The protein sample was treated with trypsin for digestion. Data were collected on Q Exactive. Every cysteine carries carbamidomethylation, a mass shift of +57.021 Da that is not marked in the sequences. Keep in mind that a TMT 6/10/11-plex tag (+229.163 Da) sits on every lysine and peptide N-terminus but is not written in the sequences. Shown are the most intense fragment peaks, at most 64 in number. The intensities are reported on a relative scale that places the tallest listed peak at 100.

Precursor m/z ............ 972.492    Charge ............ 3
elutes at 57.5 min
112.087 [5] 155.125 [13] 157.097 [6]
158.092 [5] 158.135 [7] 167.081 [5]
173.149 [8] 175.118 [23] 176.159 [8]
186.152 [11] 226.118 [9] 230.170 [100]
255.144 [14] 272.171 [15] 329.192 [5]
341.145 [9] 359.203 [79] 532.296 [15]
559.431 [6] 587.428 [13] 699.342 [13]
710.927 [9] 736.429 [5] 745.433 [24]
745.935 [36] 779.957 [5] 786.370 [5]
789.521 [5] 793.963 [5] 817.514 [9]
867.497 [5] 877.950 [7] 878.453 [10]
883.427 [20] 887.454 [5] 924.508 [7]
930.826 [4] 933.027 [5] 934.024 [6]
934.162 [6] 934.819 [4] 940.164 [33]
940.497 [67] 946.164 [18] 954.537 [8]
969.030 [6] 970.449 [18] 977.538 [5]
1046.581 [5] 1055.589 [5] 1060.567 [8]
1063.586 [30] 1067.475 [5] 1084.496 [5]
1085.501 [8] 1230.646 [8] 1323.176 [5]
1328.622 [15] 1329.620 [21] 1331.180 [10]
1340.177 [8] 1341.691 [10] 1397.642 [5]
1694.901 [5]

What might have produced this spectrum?
KTEMDKS[+79.9663]PFNSPSPQDSPR 0.99

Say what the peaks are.
230.17	tag ion
359.20	y3
745.94	b7-H3PO4++ isotope
1063.59	b5
745.43	b7-H3PO4++
175.12	y1
1329.62	y12 isotope
883.43	y8
970.45	y9
532.30	b5++
272.17	y2
1328.62	y12
255.14	y2-NH3
587.43	b1
699.34	y6
878.45	y14-H3PO4++ isotope
341.15	int. PQD
817.51	b3
710.93	b6++
226.12	int. PQ
924.51	b10-H3PO4++
877.95	y14-H3PO4++
559.43	a1
793.96	b8-H3PO4++
1084.50	y10
867.50	b9-H3PO4++
789.52	a3
786.37	y7
1397.64	y13-H3PO4
1067.48	y10-NH3
112.09	Imm-R-NH3
158.09	y1-NH3

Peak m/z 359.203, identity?
m/z 359.203 is identified as y3, representing the last 3 residues (SPR), charge 1+.

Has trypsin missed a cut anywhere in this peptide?
Missed cleavage count: 2; located after K1 and K6.

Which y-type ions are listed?
y1, y2, y3, y6, y7, y8, y9, y10 and y12.

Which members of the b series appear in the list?
b1, b3, b5 and b6.